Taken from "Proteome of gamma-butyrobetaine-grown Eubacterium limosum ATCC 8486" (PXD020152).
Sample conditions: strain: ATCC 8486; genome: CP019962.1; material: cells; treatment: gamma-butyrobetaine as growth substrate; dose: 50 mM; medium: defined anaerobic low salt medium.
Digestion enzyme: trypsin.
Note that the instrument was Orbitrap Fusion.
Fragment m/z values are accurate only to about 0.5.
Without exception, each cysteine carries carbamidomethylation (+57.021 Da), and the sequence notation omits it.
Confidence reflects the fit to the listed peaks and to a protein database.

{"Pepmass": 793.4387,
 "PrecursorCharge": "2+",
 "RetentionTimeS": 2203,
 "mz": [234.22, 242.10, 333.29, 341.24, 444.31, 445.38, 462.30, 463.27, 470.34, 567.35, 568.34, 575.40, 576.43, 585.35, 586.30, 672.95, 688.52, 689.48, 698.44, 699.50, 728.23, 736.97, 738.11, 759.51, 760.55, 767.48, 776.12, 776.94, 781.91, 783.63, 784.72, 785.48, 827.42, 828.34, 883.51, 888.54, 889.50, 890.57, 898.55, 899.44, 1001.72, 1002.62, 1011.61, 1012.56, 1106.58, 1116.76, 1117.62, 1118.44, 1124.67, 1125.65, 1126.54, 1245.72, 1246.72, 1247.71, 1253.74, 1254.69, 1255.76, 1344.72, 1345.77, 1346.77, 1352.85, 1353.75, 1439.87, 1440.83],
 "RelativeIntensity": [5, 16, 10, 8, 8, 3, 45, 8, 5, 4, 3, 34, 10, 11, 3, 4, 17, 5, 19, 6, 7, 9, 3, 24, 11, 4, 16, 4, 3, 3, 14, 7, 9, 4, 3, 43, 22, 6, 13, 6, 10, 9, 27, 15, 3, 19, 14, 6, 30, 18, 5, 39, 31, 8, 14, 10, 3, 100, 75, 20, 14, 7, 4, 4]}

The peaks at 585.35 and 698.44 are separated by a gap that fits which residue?
Observed 113.09, residue mass 113.08, matched to leucine or isoleucine (L/I).

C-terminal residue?
The residue is lysine (K).

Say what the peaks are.
* 234.22 = y2 +SK
* 333.29 = y3 +V
* 462.30 = y4 +E
* 575.40 = y5 +L
* 688.52 = y6 +L
* 759.51 = y7 +A
* 888.54 = y8 +E
* 1001.72 = y9 +I
* 1116.76 = y10 +D
* 1245.72 = y11 +E
* 1344.72 = y12 +V
* 672.95 = y12(2+)
* 736.97 = y13(2+) +Q
* 242.10 = b2 +IQ
* 341.24 = b3 +V
* 470.34 = b4 +E
* 585.35 = b5 +D
* 698.44 = b6 +I
* 827.42 = b7 +E
* 898.55 = b8 +A
* 1011.61 = b9 +L
* 1124.67 = b10 +L
* 1253.74 = b11 +E
* 1352.85 = b12 +V
* 1439.87 = b13 +S
* 444.31 = y4-H2O
* 567.35 = b5-H2O
* 1106.58 = b10-H2O
* 784.72 = prec-H2O(2+)
* 463.27 = y4 M+1
* 576.43 = y5 M+1
* 586.30 = b5 M+1
* 689.48 = y6 M+1
* 699.50 = b6 M+1
* 760.55 = y7 M+1
* 828.34 = b7 M+1
* 889.50 = y8 M+1
* 899.44 = b8 M+1
* 1012.56 = b9 M+1
* 1117.62 = y10 M+1
* 1125.65 = b10 M+1
* 1246.72 = y11 M+1
* 1254.69 = b11 M+1
* 1345.77 = y12 M+1
* 1353.75 = b12 M+1
* 1440.83 = b13 M+1

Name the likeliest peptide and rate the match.
IQVEDIEALLEVSK 0.99

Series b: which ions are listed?
b2, b3, b4, b5, b6, b7, b8, b9, b10, b11, b12 and b13.

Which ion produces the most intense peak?
The ion observed at m/z 1344.72 is y12. It represents the last 12 residues (VEDIEALLEVSK), charge 1+.